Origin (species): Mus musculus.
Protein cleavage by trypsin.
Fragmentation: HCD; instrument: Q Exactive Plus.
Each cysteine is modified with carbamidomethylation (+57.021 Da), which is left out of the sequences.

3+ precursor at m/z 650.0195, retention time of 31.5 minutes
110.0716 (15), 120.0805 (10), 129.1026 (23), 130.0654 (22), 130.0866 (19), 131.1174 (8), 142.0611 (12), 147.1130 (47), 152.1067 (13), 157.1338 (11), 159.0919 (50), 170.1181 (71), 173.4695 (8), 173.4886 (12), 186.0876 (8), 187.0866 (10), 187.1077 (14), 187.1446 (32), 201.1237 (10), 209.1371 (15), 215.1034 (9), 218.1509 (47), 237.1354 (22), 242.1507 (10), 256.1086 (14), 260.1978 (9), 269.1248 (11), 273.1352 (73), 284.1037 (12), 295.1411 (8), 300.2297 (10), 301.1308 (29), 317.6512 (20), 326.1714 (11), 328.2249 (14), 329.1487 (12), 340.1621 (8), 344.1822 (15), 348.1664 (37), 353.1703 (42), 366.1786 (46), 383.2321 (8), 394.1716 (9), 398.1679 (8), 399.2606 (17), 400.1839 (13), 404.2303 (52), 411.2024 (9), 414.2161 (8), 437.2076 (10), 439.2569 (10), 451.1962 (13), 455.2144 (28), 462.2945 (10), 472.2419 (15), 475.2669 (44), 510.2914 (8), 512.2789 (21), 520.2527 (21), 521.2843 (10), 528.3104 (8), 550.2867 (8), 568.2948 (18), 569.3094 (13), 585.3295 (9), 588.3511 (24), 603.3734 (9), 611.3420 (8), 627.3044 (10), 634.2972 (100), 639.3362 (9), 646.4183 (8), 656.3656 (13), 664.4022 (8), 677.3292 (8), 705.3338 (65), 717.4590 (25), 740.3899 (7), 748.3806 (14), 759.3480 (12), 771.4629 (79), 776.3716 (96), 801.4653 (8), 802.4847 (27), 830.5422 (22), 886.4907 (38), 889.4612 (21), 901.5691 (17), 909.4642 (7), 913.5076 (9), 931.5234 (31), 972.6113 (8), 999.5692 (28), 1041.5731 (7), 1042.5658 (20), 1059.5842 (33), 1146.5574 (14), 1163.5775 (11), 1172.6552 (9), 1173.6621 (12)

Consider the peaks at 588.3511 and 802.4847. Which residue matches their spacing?
Subtraction gives 214.1336, which matches the residue mass of lysine (K) with hydroxyisobutyrylation (214.1317).

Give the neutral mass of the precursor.
M = (m/z − 1.00728) × 3 = 1947.037 Da.

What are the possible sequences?
HVEPGNAAIQEK[hydroxyisobutyryl]LAWAK [0.90]

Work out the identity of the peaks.
H immonium (110.0716); y1-18 (129.1026); y1-17 (130.0866); y1 (147.1130); W immonium (159.0919); int(NA) (186.0876); y2-17 (201.1237); a2 (209.1371); y2 (218.1509); b2 (237.1354); int(IQ) (242.1507); int(PGN) (269.1248); int(K[hydroxyisobutyryl]L-28) (300.2297); b6(2+) (317.6512); int(VEP) (326.1714); int(K[hydroxyisobutyryl]L) (328.2249); int(PGNA) (340.1621); int(EK[hydroxyisobutyryl]) (344.1822); b3-18 (348.1664); b7(2+) (353.1703); b3 (366.1786); int(EPGN) (398.1679); int(K[hydroxyisobutyryl]LA) (399.2606); y3 (404.2303); int(PGNAA) (411.2024); int(QEK[hydroxyisobutyryl]) (472.2419); y4 (475.2669); b5 (520.2527); int(IQEK[hydroxyisobutyryl]) (585.3295); y5 (588.3511); b6 (634.2972); b7 (705.3338); a8 (748.3806); b8-17 (759.3480); b8 (776.3716); y6 (802.4847); b9 (889.4612); y7 (931.5234); y8-18 (1041.5731); y8-17 (1042.5658); y8 (1059.5842); b11 (1146.5574)

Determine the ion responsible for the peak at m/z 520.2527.
m/z 520.2527 is labelled b5, which refers to the first 5 residues (HVEPG), charge 1+.

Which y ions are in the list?
y1, y2, y3, y4, y5, y6, y7 and y8.